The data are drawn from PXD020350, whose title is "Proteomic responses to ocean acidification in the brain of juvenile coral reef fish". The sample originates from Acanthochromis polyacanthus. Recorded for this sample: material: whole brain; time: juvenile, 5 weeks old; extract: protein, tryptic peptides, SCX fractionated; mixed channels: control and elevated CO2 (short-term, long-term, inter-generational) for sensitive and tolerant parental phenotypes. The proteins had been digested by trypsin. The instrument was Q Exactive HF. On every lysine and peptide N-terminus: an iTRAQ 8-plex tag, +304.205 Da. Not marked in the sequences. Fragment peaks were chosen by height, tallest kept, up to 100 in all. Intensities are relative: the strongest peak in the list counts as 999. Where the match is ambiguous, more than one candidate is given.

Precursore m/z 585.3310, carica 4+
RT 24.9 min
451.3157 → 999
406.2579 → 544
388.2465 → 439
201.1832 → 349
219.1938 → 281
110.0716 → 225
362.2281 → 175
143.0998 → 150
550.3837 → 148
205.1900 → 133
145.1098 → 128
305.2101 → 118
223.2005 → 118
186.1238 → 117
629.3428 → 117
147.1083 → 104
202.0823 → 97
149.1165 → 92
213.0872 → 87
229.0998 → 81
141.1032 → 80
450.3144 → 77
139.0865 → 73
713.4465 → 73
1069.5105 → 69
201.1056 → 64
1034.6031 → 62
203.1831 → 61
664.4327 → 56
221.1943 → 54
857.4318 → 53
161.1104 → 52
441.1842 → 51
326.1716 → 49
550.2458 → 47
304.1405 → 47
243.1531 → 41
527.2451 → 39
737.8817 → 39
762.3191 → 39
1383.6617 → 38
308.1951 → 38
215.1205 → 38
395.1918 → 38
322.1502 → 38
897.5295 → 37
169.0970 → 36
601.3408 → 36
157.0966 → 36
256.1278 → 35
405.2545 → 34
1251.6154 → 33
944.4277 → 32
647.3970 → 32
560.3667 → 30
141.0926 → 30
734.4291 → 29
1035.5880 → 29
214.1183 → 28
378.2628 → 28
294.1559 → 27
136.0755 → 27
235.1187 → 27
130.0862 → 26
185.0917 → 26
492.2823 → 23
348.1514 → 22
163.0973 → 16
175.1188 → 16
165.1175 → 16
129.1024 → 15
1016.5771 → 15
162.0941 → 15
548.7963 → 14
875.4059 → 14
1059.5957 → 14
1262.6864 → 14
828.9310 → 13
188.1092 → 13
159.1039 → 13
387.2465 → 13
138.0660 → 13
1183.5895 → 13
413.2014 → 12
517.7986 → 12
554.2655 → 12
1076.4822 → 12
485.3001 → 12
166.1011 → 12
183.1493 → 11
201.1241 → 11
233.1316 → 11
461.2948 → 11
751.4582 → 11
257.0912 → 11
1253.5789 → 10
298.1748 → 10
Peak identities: 451.3157 = y1 +K | 550.3837 = y2 +V | 664.4327 = y3 +N | 751.4582 = y4 +S | 406.2579 = b1 +T | 713.4465 = b4 +PPL | 897.5295 = b6 +PS | 517.7986 = b7++ +H | 1262.6864 = b9 +PM | 737.8817 = b11++ +PD | 647.3970 = y3-NH3 | 734.4291 = y4-NH3 | 1059.5957 = y7-NH3 | 485.3001 = b2-H2O | 1016.5771 = b7-H2O | 828.9310 = b13-H2O++ | 378.2628 = a1 | 298.1748 = int LPS | 304.1405 = int PSH-H2O | 308.1951 = int PPL | 322.1502 = int PSH | 326.1716 = int PDL | 413.2014 = int PDLS | 492.2823 = int PPLPS | 527.2451 = int PDLSN | 550.2458 = int PSHPM | 554.2655 = int PMPDL | 110.0716 = immonium H | 305.2101 = cleaved tag
Proposed peptides:
1. TPPLPSHPMPDLSNVK 0.99
Elemental formula: C91[13C]14H172N26[15N]2O29S
Calculated mass: 2337.2976 Da
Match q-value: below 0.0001